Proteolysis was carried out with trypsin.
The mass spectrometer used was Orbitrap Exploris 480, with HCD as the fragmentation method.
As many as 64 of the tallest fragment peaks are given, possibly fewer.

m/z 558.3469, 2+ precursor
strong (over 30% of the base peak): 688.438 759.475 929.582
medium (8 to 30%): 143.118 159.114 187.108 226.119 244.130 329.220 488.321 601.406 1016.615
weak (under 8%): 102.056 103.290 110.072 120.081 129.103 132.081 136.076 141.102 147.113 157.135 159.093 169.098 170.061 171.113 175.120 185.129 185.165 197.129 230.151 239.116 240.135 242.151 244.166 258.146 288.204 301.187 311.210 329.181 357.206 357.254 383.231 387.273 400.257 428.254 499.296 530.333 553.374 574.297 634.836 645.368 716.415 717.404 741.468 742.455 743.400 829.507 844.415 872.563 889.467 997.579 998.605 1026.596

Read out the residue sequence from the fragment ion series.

The uncharged mass of the precursor at m/z 558.3469 (2+) is 1114.679 Da.

y-ion ladder, read starting at the C-terminus, from H2O plus a proton (19.018):
y1 175.120: +156.102 = R
y2 288.204: +113.084 = L/I
y3 387.273: +99.069 = V
y4 488.321: +101.048 = T
y5 601.406: +113.085 = L/I
y6 688.438: +87.032 = S
y7 759.475: +71.037 = A
y8 872.563: +113.088 = L/I
y9 929.582: +57.019 = G
y10 1016.615: +87.033 = S
Final y -> MH+: 99.07 = V

From a start of one proton (1.007), the b ions read from the N-terminal end:
b2 187.108: +186.101 = a gap consistent with S + V
b3 244.130: +57.022 = G
b5 428.254: +184.124 = a gap consistent with A + L/I

For the matched peptide, VSGIASLTVLR, the calculated mass is 1114.671 Da. The steps do not tell L from I, so the letters chosen there are not shown by the ladders.

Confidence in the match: 0.99
Marked peaks: internal GI-CO = 143.118, internal IA-CO = 157.135, a2+ = 159.114, b2-H2O+ = 169.098, internal GI = 171.113, y1+ = 175.120, internal IA = 185.129, b2+ = 187.108, b3-H2O+ = 226.119, internal SGI-H2O = 240.135, internal GIA = 242.151, b3+ = 244.130, internal SGI = 258.146, y2+ = 288.204, internal SGIA = 329.181, y3+ = 387.273, a5+ = 400.257, b5+ = 428.254, y4+ = 488.321, y5+ = 601.406, y6+ = 688.438, y7-H2O+ = 741.468, y7-NH3+ = 742.455, y7+ = 759.475, y8+ = 872.563, y9+ = 929.582, y10-H2O+ = 998.605, y10+ = 1016.615